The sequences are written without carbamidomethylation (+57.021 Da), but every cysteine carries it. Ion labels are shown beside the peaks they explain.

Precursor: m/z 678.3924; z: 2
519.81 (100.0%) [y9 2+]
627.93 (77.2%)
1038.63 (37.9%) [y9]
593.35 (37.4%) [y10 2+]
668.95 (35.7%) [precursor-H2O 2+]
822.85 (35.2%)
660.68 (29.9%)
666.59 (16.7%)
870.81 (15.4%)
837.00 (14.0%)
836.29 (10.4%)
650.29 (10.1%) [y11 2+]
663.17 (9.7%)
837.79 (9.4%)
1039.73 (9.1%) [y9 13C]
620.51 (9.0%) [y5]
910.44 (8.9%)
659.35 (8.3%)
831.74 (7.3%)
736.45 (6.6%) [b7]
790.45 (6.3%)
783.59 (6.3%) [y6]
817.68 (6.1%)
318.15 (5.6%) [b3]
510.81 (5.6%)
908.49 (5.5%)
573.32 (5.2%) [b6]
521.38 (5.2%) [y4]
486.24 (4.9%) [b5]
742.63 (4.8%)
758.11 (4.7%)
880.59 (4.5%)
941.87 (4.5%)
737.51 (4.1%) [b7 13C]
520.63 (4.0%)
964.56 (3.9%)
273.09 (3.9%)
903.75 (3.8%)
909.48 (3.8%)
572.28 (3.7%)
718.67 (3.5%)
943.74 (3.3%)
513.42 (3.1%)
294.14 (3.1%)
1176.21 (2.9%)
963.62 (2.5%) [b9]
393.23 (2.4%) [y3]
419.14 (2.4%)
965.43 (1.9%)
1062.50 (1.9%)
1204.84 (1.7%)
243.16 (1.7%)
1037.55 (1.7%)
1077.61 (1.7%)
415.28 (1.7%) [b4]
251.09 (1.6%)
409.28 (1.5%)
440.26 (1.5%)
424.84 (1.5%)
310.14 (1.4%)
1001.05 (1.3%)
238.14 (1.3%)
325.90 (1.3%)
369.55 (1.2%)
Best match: GLFPASYVQVIR[Label:13C(6)] 0.99
Chemical formula: C58[13C]6H100N16O16
Calculated monoisotopic mass: 1354.7705 Da
Bond coverage: 9 of 11
Protein: Sorting nexin-18 (SNX18, Q96RF0)
Residues whose order the peaks leave open: V10-R12

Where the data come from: The sample was sourced from Homo sapiens. Sample details: strain: Flp-In T-REx 293; material: cells; time: 3 h induction. Protease for the digest: trypsin. Mass spectrometer: LTQ Orbitrap Elite. MS2 resolution: low (0.5 m/z tolerance).